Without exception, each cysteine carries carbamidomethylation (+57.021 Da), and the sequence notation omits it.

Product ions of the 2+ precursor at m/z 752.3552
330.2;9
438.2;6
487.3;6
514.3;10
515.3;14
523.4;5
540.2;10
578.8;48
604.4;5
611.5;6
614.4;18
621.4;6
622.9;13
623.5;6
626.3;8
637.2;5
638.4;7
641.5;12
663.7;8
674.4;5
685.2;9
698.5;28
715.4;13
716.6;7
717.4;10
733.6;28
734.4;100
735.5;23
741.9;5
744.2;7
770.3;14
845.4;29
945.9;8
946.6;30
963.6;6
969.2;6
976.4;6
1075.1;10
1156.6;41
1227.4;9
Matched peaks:
611.5: y5+
698.5: y6+ +S
845.4: y7+ +F
946.6: y8+ +T
1156.6: y10+ +PL
578.8: y10++
1227.4: y11+ +A
614.4: y11++
330.2: b3-H2O+
540.2: b5-H2O+
641.5: b6-H2O+
Call: EM(ox)APLTFSEAYTK (prob. 0.99)
PTMs: oxidation on M2
Formula: C67H102N14O23S
Calculated monoisotopic mass: 1502.6963 Da
Precursor mass error: -0.3 ppm
Backbone bonds with an ion: 6 of 12
Order not shown by the fragments: E1-M2, P4-L5, E9-K13

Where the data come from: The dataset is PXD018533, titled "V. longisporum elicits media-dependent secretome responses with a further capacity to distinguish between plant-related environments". Source species: Verticillium longisporum. Conditions of this sample: strain: Vl43; material: culture supernatant (exoproteome); medium: simulated xylem medium; time: 4 days in test medium after 4 days pre-culture. The sample was digested using trypsin. MS/MS on LTQ Orbitrap Velos, fragmentation by CID. The fragment scans are low resolution (about ±0.5 m/z).